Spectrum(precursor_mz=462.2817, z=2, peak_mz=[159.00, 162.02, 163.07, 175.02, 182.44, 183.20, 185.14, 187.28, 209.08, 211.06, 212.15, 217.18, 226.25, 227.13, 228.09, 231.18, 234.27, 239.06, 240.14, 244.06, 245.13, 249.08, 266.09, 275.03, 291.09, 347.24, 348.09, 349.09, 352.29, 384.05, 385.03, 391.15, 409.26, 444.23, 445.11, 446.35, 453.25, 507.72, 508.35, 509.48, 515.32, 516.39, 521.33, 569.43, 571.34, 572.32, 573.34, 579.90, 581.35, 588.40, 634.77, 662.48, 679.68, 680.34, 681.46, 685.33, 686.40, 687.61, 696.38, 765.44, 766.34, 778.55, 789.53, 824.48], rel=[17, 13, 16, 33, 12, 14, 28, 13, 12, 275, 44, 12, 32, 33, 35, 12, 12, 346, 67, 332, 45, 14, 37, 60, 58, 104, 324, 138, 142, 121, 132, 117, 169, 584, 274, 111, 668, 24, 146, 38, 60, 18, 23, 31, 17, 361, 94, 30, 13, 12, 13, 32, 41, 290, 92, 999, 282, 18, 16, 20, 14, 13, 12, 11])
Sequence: [Delta:H(2)C(2)]-VLLGVGDPK
Confidence: fairly high, 85%
Runners-up: something unlisted (very low, 15%)
Modified residues: an acetaldehyde adduct on the N-terminus
Calculated monoisotopic mass: 922.5488 Da
Explained intensity: 61%
Cleavages seen: 5 of 8
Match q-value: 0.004
Source protein: Nucleolar protein 56 (NOP56, O00567)
Protein positions: 91-99
Organism: Homo sapiens
Precursor neutral mass: 922.549 Da
Residues the ladder does not order: V1-L2, G6-D7, P8-K9
Explained peaks:
685.33 y7
453.25 precursor-H2O 2+
572.32 y6
239.06 b2
244.06 y2
680.34 b7
686.40 y7 isotope
211.06 a2
409.26 b4
508.35 b5
352.29 b3
573.34 y6 isotope
681.46 b7 isotope
515.32 y5
509.48 b5 isotope
227.13 y2-NH3
226.25 y2-H2O
662.48 b7-H2O
516.39 y5 isotope

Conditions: The sample was sourced from Homo sapiens. Conditions of this sample: strain: MCF-7; material: cells; extract: immunoprecipitate, in-gel trypsin digest. Proteolytic enzyme: trypsin. Low-resolution MS/MS; allow 0.5 m/z on fragment masses.